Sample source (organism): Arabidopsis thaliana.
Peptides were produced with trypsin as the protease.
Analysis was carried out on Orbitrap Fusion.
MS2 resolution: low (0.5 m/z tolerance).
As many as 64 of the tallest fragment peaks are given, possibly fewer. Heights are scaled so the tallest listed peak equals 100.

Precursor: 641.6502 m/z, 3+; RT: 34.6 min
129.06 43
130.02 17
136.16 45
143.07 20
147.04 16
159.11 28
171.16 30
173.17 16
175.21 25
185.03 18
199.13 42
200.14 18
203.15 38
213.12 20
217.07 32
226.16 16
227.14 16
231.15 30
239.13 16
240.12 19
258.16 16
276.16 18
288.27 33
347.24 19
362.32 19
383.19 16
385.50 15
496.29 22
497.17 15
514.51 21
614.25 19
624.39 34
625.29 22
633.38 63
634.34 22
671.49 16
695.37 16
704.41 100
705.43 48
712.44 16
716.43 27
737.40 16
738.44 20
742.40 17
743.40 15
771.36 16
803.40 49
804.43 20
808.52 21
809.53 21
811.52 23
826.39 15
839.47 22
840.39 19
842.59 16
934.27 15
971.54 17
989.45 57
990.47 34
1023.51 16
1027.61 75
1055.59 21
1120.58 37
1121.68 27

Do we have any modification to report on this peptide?
Modifications to report: none.

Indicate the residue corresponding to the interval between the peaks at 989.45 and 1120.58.
Gap of 131.13 observed, consistent with residue mass 131.04 for methionine (M).

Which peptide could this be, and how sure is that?
TEFPHTLYMVAGTQAEK [almost certain]

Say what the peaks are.
704.41 = y7, 633.38 = y6, 989.45 = b8, 803.40 = y8, 705.43 = y7 M+1, 136.16 = imm. Y, 129.06 = y1-H2O, 203.15 = a2, 1120.58 = b9, 990.47 = b8 M+1, 231.15 = b2, 1121.68 = b9 M+1, 634.34 = y6 M+1, 808.52 = b7-H2O, 804.43 = y8 M+1, 213.12 = b2-H2O, 347.24 = y3, 276.16 = y2, 971.54 = b8-H2O, 147.04 = y1, 258.16 = y2-H2O, 695.37 = b6-H2O, 826.39 = b7